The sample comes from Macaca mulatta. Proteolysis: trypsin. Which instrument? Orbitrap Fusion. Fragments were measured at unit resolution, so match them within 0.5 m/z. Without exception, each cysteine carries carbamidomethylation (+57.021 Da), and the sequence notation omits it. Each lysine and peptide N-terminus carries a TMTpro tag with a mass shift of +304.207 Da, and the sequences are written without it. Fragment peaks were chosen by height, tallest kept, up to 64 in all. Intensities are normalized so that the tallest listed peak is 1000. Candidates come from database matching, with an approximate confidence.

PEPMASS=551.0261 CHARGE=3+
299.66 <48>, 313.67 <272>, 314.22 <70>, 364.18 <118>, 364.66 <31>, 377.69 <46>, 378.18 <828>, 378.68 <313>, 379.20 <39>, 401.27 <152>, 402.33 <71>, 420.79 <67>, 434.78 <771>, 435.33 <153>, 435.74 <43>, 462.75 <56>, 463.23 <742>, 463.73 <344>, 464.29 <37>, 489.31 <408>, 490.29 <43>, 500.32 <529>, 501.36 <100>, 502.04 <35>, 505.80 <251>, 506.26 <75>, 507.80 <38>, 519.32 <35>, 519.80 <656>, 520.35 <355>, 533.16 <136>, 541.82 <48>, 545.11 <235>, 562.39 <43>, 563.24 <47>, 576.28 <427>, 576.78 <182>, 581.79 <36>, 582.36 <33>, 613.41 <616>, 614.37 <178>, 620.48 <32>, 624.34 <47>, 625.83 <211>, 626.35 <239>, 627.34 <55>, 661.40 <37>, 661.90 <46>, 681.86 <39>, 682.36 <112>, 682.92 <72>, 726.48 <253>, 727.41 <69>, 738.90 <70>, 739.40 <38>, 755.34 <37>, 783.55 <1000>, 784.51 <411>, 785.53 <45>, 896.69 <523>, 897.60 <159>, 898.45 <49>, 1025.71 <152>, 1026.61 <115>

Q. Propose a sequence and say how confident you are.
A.
1. LAHELGLLVILR: 99%

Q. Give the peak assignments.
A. 401.27: y3; 500.32: y4; 613.41: y5; 726.48: y6; 364.18: y6++; 783.55: y7; 896.69: y8; 1025.71: y9; 581.79: y10++; 489.31: b2; 626.35: b3; 313.67: b3++; 755.34: b4; 378.18: b4++; 434.78: b5++; 463.23: b6++; 519.80: b7++; 576.28: b8++; 625.83: b9++; 682.36: b10++; 738.90: b11++; 545.11: precursor-H2O+++; 490.29: b2 iso1; 501.36: y4 iso1; 614.37: y5 iso1; 627.34: b3 iso1; 784.51: y7 iso1; 897.60: y8 iso1; 1026.61: y9 iso1